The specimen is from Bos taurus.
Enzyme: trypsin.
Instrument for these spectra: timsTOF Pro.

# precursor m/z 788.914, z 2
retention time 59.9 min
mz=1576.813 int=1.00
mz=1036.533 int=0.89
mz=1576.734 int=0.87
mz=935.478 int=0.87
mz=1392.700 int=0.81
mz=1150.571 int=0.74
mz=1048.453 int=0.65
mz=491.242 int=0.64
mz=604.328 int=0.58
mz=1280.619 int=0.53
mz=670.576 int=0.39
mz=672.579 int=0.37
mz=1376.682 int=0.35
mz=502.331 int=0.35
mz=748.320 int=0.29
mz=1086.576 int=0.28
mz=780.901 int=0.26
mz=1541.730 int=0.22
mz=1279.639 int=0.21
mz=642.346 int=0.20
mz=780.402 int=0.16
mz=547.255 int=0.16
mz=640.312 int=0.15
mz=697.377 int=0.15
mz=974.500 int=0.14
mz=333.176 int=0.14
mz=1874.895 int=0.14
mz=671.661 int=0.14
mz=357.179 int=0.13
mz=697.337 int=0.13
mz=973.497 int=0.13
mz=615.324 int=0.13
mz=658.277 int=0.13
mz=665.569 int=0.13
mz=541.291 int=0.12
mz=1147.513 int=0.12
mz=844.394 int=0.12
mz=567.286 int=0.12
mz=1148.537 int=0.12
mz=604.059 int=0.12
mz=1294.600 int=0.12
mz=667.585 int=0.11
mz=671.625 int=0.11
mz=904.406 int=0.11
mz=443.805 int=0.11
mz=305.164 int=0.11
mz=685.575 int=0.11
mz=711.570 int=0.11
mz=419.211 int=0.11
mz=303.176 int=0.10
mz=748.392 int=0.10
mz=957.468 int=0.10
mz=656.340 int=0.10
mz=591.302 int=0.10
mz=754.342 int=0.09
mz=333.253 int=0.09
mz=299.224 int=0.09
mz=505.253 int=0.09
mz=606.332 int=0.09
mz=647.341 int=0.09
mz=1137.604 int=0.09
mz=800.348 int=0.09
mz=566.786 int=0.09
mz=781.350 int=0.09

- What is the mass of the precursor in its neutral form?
  1575.813 Da, obtained as 2 × (m/z − 1.00728).

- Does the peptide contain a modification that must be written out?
  Yes, record oxidation on M7.

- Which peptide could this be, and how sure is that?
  {"LAIENTM[Oxidation]ALLGTDAK": "near certain"}

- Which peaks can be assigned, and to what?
  333.176: y3, 491.242: y5, 541.291: b5, 566.786: y11-H2O++, 567.286: y11-NH3++, 604.328: y6, 640.312: y12++, 642.346: b6, 780.402: precursor-NH3++, 780.901: precursor-NH3++ M+1, 935.478: y9, 973.497: b9, 974.500: b9 M+1, 1036.533: y10, 1086.576: b10, 1150.571: y11, 1392.700: y13, 1576.813: precursor

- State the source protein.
  Sal-like protein 4 (SALL4, A0AAA9S6K0), residues 975 to 989.